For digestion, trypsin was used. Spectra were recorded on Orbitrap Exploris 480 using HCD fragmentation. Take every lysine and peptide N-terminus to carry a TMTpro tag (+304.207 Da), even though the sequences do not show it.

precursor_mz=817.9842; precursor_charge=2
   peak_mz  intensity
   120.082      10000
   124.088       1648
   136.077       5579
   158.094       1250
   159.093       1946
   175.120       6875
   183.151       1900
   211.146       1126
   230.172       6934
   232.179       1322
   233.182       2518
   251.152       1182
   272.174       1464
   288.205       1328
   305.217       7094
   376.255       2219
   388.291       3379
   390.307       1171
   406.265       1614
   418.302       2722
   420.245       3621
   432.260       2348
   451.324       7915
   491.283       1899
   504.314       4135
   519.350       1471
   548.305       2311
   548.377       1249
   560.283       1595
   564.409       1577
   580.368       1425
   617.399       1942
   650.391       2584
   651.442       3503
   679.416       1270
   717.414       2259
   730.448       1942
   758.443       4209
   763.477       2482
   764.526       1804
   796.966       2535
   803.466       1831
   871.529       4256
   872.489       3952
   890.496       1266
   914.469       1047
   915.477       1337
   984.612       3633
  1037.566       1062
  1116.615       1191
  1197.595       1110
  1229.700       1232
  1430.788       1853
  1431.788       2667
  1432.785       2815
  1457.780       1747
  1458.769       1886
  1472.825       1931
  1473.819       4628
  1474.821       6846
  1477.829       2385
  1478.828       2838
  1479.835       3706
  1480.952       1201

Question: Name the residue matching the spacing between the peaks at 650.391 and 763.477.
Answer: The step is 113.086; leucine or isoleucine (L/I) has residue mass 113.084 and matches it.

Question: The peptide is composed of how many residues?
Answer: The peptide has 12 residues.

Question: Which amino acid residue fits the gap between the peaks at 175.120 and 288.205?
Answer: Between the peaks lies a gap of 113.085, matching leucine or isoleucine (L/I), for which the residue mass is 113.084.

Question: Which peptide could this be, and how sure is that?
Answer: {"TLMLPLTEGSLR": "near certain, 99%"}

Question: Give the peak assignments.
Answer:
y1: 175.120
y2: 288.205
y4: 432.260
y8: 872.489
y10: 1116.615
y11: 1229.700
b1: 406.265
b2: 519.350
b3: 650.391
b4: 763.477
y1-NH3: 158.094
whole tag: 305.217